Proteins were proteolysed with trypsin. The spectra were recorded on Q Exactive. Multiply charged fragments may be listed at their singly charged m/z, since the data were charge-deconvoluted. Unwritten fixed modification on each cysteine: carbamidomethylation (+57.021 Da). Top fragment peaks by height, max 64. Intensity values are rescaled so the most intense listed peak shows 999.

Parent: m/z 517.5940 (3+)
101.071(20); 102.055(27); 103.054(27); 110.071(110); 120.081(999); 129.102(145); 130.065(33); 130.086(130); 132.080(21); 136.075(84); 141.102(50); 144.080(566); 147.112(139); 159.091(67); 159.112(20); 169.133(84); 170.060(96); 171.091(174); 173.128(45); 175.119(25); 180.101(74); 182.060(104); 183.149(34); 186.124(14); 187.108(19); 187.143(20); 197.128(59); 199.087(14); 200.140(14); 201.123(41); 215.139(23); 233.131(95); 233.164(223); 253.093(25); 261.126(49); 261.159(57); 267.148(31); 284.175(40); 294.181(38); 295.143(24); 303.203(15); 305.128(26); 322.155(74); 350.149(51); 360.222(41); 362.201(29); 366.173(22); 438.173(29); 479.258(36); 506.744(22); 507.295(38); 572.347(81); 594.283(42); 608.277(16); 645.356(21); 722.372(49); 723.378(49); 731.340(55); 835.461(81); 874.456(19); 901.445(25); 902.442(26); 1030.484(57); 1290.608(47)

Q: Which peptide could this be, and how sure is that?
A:
  FLM(+15.99)LEGLHDNAFK [very high]

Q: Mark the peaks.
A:
* 120.081 = immonium F
* 233.164 = a_2
* 129.102 = y_1-H2O
* 147.112 = y_1
* 130.086 = y_1-NH3
* 110.071 = immonium H
* 233.131 = int. LM(+15.99)-CO
* 261.159 = b_2
* 1030.484 = y_9
* 731.340 = y_6
* 261.126 = int. LM(+15.99)
* 1290.608 = y_11
* 594.283 = y_5
* 294.181 = y_2
* 479.258 = y_4
* 438.173 = int. HDNA
* 102.055 = immonium E
* 902.442 = y_8 isotope
* 253.093 = int. HD
* 901.445 = y_8
* 366.173 = y_6++
* 506.744 = y_9-H2O++

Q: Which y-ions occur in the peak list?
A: y1, y2, y4, y5, y6, y8, y9 and y11.

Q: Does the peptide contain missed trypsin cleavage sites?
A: No missed sites.

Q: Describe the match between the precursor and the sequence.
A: The calculated m/z comes out at 517.5939, for an error of +0.2 ppm.